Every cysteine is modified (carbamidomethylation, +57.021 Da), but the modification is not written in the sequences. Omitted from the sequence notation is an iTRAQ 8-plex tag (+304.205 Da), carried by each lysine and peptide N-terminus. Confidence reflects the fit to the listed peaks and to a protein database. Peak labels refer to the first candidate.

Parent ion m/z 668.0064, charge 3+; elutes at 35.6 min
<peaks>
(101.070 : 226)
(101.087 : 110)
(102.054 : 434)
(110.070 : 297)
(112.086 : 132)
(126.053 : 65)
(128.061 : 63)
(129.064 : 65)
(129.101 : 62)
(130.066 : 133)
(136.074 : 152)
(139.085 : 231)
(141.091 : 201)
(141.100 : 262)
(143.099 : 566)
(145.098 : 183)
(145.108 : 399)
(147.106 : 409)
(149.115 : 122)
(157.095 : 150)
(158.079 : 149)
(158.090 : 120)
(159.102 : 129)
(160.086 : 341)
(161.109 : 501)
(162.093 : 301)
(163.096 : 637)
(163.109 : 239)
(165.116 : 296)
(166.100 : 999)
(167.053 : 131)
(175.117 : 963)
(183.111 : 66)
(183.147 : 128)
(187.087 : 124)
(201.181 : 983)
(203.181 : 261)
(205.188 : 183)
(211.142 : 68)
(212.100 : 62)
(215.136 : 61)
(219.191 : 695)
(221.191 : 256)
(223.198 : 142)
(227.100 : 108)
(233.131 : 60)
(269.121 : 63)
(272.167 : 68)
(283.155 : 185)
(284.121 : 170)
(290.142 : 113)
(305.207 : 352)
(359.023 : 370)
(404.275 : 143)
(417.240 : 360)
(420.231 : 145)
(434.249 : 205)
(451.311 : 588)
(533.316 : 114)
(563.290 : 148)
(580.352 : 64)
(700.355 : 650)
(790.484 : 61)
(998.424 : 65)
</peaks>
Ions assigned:
- 102.054: Imm-E
- 112.086: Imm-R-NH3
- 158.090: y1-NH3
- 175.117: y1
- 305.207: whole tag
- 417.240: y3
- 434.249: b1
- 563.290: b2
- 700.355: y6
Rank 1: EELREPEDPADIER (90%)
PTMs: only the fixed ones
Precursor error: +0.8 ppm
Matched intensity: 21%
Backbone bonds with an ion: 5 of 13
Residues the ladder does not order: L3-D8, P9-D11, I12-E13

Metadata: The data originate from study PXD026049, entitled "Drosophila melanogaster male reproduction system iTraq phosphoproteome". The sample was taken from Drosophila melanogaster. Sample details: material: male reproductive system (testis, accessory gland, ejaculatory duct, ejaculatory bulb); extract: TiO2 phosphopeptide enrichment; mixed conditions: Wolbachia wMel-infected and uninfected males, 3 replicates each. Enzyme used for proteolysis: trypsin. The spectra come from Q Exactive HF, and fragmentation was by HCD.